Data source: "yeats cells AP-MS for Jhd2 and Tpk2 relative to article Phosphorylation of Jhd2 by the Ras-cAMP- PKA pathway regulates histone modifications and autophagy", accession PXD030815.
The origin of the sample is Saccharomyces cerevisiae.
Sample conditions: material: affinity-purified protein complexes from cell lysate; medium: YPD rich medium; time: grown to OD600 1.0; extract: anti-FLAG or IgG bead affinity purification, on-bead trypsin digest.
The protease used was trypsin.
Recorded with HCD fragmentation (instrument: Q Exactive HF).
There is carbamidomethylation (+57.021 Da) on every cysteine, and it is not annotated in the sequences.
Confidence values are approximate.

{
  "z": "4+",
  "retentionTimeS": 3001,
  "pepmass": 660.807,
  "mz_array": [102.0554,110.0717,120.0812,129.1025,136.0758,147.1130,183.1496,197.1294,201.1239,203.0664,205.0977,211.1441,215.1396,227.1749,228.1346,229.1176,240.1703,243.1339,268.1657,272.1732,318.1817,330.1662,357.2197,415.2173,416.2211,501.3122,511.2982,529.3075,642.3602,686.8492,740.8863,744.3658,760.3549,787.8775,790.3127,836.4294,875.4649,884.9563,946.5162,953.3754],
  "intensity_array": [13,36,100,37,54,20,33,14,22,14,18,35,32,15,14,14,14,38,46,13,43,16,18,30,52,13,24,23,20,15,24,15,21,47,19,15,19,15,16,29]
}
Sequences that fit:
1. GSTMHFEYISDSTTHALMNLQEK 90%
PTMs: none
Calculated monoisotopic mass: 2639.1996 Da
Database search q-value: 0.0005
Source protein: 6,7-dimethyl-8-ribityllumazine synthase (RIB4, P50861)
Protein's organism: Saccharomyces cerevisiae
Ion assignments:
120.08: Imm-F
136.08: Imm-Y
787.88: y14++
129.10: y1-H2O
110.07: Imm-H
953.38: b8
147.11: y1
875.46: y7
790.31: b7
946.52: y8
744.37: y13++
686.85: y12++
102.06: Imm-E